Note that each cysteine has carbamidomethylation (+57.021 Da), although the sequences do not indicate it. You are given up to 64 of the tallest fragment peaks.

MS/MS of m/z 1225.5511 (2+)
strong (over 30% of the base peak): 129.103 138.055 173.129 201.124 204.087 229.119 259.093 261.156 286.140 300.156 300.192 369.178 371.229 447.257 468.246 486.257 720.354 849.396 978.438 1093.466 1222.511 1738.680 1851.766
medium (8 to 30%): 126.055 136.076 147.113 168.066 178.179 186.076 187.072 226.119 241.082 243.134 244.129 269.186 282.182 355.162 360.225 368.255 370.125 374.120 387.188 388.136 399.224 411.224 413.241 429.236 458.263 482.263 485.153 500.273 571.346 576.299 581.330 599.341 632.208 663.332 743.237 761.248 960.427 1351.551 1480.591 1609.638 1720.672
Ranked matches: {"SIVEGIIEEEEEDEEGSESVNK": 0.99}
Elemental formula: C100H160N24O47 | Mass error: +0.4 ppm | Explained intensity: 76% | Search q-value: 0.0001 | Order not shown by the fragments: S1-I2
Matched peaks: 201.124 -> b2, 173.129 -> a2, 286.140 -> int. VEG, 720.354 -> y7, 468.246 -> b5-H2O, 447.257 -> y4, 261.156 -> y2, 486.257 -> b5, 229.119 -> int. VE, 978.438 -> y9, 300.192 -> b3, 849.396 -> y8, 129.103 -> y1-H2O, 1738.680 -> y15, 1851.766 -> y16, 1093.466 -> y10, 259.093 -> int. EE, 300.156 -> int. EGI, 1222.511 -> y11, 571.346 -> a6, 1351.551 -> y12, 1480.591 -> y13, 599.341 -> b6, 581.330 -> b6-H2O, 576.299 -> y5, 663.332 -> y6, 1609.638 -> y14, 399.224 -> int. IVEG, 243.134 -> int. IE, 458.263 -> a5, 282.182 -> b3-H2O, 360.225 -> y3, 1720.672 -> y15-H2O, 187.072 -> int. EG, 241.082 -> int. EE-H2O, 244.129 -> y2-NH3, 147.113 -> y1, 388.136 -> int. EEE, 960.427 -> y9-H2O, 411.224 -> b4-H2O, 374.120 -> int. EED, 370.125 -> int. EEE-H2O, 429.236 -> b4, 413.241 -> int. EGII

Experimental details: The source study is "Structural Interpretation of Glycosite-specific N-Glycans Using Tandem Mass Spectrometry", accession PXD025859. Proteolytic enzyme: trypsin. The instrument in this experiment was Orbitrap Fusion Lumos; ions were fragmented by HCD.